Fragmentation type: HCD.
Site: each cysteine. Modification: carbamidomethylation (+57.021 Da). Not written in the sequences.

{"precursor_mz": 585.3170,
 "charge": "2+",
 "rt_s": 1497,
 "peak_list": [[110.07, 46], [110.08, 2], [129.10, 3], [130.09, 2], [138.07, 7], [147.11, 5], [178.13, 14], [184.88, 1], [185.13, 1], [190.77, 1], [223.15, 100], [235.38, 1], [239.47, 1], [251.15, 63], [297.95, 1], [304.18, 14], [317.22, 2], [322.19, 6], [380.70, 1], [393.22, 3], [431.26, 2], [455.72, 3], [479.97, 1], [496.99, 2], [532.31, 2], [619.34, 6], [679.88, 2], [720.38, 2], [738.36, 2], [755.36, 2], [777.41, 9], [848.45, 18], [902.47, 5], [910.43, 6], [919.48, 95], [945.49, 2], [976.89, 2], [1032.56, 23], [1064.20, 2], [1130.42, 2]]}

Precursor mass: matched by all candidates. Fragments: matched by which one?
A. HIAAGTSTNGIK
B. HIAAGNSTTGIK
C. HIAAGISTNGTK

A fits best.

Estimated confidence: 0.99
Matched peaks: imm(H) (110.07); y(1)-H2O (129.10); y(1)-NH3 (130.09); y(1) (147.11); int(IA) (185.13); a(2) (223.15); b(2) (251.15); b(3)-H2O (304.18); y(3) (317.22); b(3) (322.19); b(4) (393.22); y(4) (431.26); b(10)++ (455.72); y(5) (532.31); y(6) (619.34); y(7) (720.38); y(8) (777.41); y(9) (848.45); b(10) (910.43); y(10) (919.48); y(11) (1032.56)